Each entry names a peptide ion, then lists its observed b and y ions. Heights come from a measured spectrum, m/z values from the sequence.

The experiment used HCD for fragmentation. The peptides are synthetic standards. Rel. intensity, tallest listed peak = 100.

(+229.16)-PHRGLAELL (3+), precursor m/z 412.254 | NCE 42
132.102	100	y1
232.645	4	b2++
245.186	7	y2
310.695	25	b3++
327.223	2	b1
339.206	42	b4++
395.748	85	b5++
431.266	72	b6++
464.282	22	b2
495.788	56	b7++
620.383	3	b3
677.404	8	b4
861.526	11	b6
990.568	6	b7

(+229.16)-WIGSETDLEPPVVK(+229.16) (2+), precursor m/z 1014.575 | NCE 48
376.276	55	y1
416.250	100	b1
475.344	33	y2
529.334	23	b2
574.413	5	y3
586.355	16	b3
671.465	21	y4
673.387	9	b4
768.518	14	y5
802.430	9	b5
903.477	3	b6
1018.504	18	b7
1131.588	2	b8
1260.631	2	b9

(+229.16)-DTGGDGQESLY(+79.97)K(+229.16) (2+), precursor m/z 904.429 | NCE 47
345.197	100	b1
376.276	44	y1
446.245	24	b2
503.266	18	b3
560.288	16	b4
619.305	13	y2
675.315	56	b5
732.336	15	b6
819.422	5	y4
860.395	14	b7
989.437	9	b8
1076.469	6	b9
1133.544	1	y7

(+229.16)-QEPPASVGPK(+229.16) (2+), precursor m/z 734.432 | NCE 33
358.229	34	b1
376.276	4	y1
442.774	2	y7++
473.328	16	y2
487.271	100	b2
491.300	27	y8++
530.350	33	y3
584.324	7	b3
629.418	7	y4
716.450	9	y5
752.414	5	b5
787.488	3	y6
839.446	6	b6
884.540	8	y7
938.514	6	b7
981.593	45	y8
995.536	4	b8
1110.636	5	y9

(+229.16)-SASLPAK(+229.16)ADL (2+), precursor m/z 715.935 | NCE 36
317.202	19	b1
388.239	21	b2
422.260	3	y6++
475.271	42	b3
557.355	33	b7++
588.355	49	b4
592.874	16	b8++
650.387	100	b9++
675.424	9	y4
746.461	3	y5
756.445	6	b6
843.514	68	y6
956.598	11	y7
1043.630	10	y8
1114.667	8	y9

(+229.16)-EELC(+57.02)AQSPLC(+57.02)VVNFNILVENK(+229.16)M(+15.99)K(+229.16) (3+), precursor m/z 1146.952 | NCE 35
359.213	9	b1
376.276	11	y1
440.788	1	y3++
488.255	23	b2
497.810	5	y4++
523.311	5	y2
562.331	3	y5++
601.339	21	b3
611.865	4	y6++
668.407	6	y7++
724.949	2	y8++
761.370	32	b4
781.971	3	y9++
832.407	31	b5
855.505	4	y10++
912.526	6	y11++
960.466	66	b6
962.061	3	y12++
994.612	8	y4
1047.498	100	b7
1091.610	2	y14++
1123.655	14	y5
1144.551	2	b8
1196.678	4	y16++
1222.723	12	y6
1240.194	2	y17++
1257.635	25	b9
1335.807	14	y7
1417.665	14	b10
1448.891	3	y8
1458.772	2	b21++
1516.734	9	b11
1562.934	4	y9
1615.802	8	b12
1710.002	2	y10
1729.845	3	b13
1824.045	3	y11
1923.114	2	y12

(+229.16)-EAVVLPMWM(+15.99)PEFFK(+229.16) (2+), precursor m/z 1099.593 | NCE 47
359.213	55	b1
376.276	19	y1
430.250	100	b2
523.344	12	y2
529.318	93	b3
628.387	42	b4
670.413	8	y3
741.471	13	b5
799.455	2	y4
838.524	1	b6
896.508	9	y5
969.564	1	b7

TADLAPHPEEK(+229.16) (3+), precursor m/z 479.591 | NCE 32
173.092	31	b2
288.119	17	b3
366.210	12	y4++
376.276	9	y1
434.740	19	y5++
483.266	48	y6++
505.318	11	y2
518.785	19	y7++
575.327	16	y8++
632.840	55	y9++
634.361	5	y3
668.359	13	y10++
731.414	100	y4
868.473	5	y5
965.525	6	y6

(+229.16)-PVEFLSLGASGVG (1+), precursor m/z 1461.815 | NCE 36
327.223	4	b1
426.291	35	b2
555.334	100	b3
702.402	80	b4
815.486	49	b5
902.518	45	b6
1015.603	7	b7
1072.624	19	b8
1143.661	5	b9
1230.693	2	b10
1287.715	2	b11

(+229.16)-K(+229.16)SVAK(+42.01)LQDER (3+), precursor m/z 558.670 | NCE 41
175.119	33	y1
294.218	6	b1++
304.162	100	y2
337.734	13	b2++
387.268	13	b3++
419.188	2	y3
422.786	13	b4++
507.839	40	b5++
547.247	3	y4
564.381	9	b6++
587.428	2	b1
628.411	4	b7++
660.331	4	y5
674.460	2	b2
685.924	14	b8++
750.445	1	b9++
773.529	2	b3
830.437	3	y6
844.566	3	b4
901.474	5	y7
1000.542	1	y8
1014.671	2	b5
1087.574	4	y9

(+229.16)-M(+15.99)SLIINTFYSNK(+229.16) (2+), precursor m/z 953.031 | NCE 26
376.276	61	y1
377.206	38	b1
464.238	16	b2
490.319	49	y2
690.406	80	b4
740.414	37	y4
803.490	52	b5
887.482	36	y5
917.533	48	b6
988.530	59	y6
1018.580	18	b7
1102.573	100	y7
1165.649	14	b8
1215.657	89	y8
1328.741	68	y9
1415.744	10	b10
1441.825	24	y10
1528.857	44	y11
1529.787	26	b11

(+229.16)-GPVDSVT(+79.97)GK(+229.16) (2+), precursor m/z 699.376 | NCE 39
287.192	43	b1
376.276	18	y1
384.244	5	b2
433.297	58	y2
483.313	17	b3
598.340	100	b4
685.372	18	b5
784.440	9	b6